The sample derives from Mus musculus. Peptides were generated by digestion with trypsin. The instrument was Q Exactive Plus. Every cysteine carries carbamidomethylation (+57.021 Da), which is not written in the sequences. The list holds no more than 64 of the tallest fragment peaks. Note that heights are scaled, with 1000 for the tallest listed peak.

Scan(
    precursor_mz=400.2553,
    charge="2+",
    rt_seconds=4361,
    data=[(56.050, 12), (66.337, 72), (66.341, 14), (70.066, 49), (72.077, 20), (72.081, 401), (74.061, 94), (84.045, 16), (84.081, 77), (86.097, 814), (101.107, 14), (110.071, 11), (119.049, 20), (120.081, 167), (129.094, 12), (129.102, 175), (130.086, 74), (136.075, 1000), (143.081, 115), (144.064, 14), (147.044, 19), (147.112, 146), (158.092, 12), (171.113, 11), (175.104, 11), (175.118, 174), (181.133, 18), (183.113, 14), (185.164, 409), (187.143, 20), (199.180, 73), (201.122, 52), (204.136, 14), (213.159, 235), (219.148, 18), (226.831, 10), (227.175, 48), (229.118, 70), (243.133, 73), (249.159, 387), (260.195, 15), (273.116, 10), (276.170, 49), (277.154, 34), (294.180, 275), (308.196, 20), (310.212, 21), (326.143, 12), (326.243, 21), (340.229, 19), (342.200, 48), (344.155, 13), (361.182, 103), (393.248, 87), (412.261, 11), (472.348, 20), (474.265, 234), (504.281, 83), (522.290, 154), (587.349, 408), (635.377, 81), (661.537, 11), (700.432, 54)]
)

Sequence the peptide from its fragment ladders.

Neutral precursor mass: 798.496 Da, from m/z 400.2553 at charge 2+.

From the C-terminus, the y series, with water plus one proton (19.018) as its origin:
y1 175.118: +156.100 = R
y(n) 361.182: +186.064 = possibly W, or A + D, or E + G (order not shown)
y(n) 474.265: +113.083 = L/I
y(n) 587.349: +113.084 = L/I
y(n) 700.432: +113.083 = L/I
Delta (MH+ - last y): 99.07 = V

With a proton (1.007) as the starting point, the b ladder from the N-terminus reads:
b2 213.159: +212.152 = possibly L/I + V (order not shown)
b3 326.243: +113.084 = L/I

Sequence with mass gaps: VLLL[gap 186.064]R. Leu and Ile weigh the same, so both are written L.

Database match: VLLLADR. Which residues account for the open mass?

AD accounts for the 186.064 gap (calc. 186.064).
Whole peptide: calculated 798.496 Da, measured 798.496.

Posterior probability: 95%
Ions assigned: immonium V = 72.081, immonium L/I = 86.097, y1-17 = 158.092, y1 = 175.118, a2 = 185.164, internal LL-28 = 199.180, b2 = 213.159, internal LL = 227.175, y2-17 = 273.116, y5(2+) = 294.180, b3 = 326.243, y3-17 = 344.155, y3 = 361.182, y4 = 474.265, y5 = 587.349, y6 = 700.432